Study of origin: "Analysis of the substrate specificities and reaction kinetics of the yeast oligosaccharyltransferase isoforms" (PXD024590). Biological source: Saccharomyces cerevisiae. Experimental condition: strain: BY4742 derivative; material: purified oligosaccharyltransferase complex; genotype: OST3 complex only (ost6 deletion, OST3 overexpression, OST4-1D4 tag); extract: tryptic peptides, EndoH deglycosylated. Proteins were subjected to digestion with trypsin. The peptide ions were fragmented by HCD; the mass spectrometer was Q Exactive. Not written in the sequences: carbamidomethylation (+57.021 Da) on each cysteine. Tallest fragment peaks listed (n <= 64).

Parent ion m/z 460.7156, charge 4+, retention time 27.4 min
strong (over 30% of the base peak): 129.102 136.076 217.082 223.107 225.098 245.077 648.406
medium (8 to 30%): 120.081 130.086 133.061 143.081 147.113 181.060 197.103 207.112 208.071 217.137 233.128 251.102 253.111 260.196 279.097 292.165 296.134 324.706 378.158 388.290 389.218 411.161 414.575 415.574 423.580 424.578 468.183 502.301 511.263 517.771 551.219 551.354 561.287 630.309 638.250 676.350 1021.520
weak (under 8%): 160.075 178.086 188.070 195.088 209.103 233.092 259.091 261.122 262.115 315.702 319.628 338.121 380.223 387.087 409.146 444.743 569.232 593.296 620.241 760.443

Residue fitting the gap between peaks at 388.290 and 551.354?
With a residue mass of 163.063, tyrosine (Y) matches the gap of 163.064.

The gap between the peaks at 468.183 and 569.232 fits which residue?
The residue matching the gap of 101.049 is threonine (T), residue mass 101.048.

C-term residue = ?
It is lysine (K).

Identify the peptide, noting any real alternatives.
SHADGTSYDEEPYKIK
Reliability: 0.99

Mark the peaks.
129.102: y1-H2O | 130.086: y1-NH3 | 136.076: imm(Y) | 147.113: y1 | 197.103: a2 | 209.103: internal-HA | 217.082: internal-DE-CO | 223.107: internal-SY-CO | 225.098: b2 | 233.092: internal-SY-H2O | 233.128: internal-PY-CO | 245.077: internal-DE | 251.102: internal-SY | 259.091: internal-EE | 260.196: y2 | 261.122: internal-PY | 279.097: internal-YD | 292.165: internal-YK | 296.134: b3 | 319.628: b7-H2O^2+ | 324.706: y5^2+ | 380.223: y6-H2O^2+ | 388.290: y3 | 389.218: internal-PYK | 411.161: b4 | 444.743: y7-H2O^2+ | 468.183: b5 | 502.301: internal-PYKI | 511.263: y8^2+ | 551.219: b6-H2O | 551.354: y4 | 569.232: b6 | 638.250: b7-H2O | 648.406: y5 | 1021.520: y8

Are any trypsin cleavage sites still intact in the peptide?
Missed after K14; count 1.

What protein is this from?
Dolichyl-diphosphooligosaccharide--protein glycosyltransferase subunit WBP1 (WBP1, P33767), residues 272 to 287.

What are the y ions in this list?
y1, y2, y3, y4, y5 and y8.

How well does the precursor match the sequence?
The calculated m/z equals 460.7153; accordingly, the error equals +0.6 ppm.